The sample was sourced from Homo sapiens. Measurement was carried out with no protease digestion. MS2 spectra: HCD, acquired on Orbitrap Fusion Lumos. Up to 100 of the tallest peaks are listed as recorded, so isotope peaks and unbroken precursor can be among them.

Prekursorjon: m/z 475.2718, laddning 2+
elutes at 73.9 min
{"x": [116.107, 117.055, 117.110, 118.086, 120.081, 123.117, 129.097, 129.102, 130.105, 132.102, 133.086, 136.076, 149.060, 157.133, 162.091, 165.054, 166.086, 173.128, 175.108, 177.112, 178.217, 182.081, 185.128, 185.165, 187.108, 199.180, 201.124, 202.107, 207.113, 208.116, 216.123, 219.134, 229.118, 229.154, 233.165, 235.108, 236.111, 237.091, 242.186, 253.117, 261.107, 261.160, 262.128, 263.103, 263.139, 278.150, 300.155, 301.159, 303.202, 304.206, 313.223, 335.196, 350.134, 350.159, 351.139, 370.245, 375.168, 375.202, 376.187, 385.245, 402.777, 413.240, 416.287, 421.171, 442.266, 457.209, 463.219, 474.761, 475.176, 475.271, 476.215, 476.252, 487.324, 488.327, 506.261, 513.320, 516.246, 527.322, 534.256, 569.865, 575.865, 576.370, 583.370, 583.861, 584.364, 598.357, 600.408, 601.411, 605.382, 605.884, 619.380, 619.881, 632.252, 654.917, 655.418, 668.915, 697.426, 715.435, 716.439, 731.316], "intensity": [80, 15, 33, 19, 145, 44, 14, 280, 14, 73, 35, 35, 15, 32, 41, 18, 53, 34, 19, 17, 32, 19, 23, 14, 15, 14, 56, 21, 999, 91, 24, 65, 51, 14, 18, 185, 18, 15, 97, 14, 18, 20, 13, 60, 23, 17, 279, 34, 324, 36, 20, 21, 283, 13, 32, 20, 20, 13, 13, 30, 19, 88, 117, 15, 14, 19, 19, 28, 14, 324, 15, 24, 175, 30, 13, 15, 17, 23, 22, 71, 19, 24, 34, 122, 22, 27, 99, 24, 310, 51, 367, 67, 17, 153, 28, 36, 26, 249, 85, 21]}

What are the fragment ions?
118.086 [y1 +V] | 175.108 [y2 +G] | 303.202 [y3 +K] | 416.287 [y4 +I] | 487.324 [y5 +A] | 600.408 [y6 +L] | 715.435 [y7 +D] | 235.108 [b2 +SF] | 350.134 [b3 +D] | 463.219 [b4 +L] | 534.256 [b5 +A] | 697.426 [y7-H2O] | 516.246 [b5-H2O] | 207.113 [a2] | 506.261 [a5] | 475.271 [parent++] | 157.133 [LA-CO internal] | 185.128 [LA internal] | 201.124 [DL-CO internal] | 229.118 [DL internal] | 242.186 [IK internal] | 263.103 [FD internal] | 300.155 [DLA internal] | 313.223 [AIK internal] | 370.245 [AIKG internal] | 376.187 [FDL internal] | 413.240 [DLAI internal] | 120.081 [Imm-F] | 208.116 [a2 isotope] | 236.111 [b2 isotope] | 301.159 [DLA internal isotope] | 304.206 [y3 isotope] | 351.139 [b3 isotope] | 488.327 [y5 isotope] | 601.411 [y6 isotope] | 716.439 [y7 isotope]

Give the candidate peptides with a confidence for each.
SFDLAIKGV (almost certain)

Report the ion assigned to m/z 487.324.
mz=487.324; ion=y5; description=the last 5 residues (AIKGV), charge 1+

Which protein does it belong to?
Multiple inositol polyphosphate phosphatase 1 (MINPP1, Q9UNW1), residues 289 to 297.

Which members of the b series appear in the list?
b2, b3, b4 and b5.

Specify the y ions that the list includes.
y1, y2, y3, y4, y5, y6 and y7.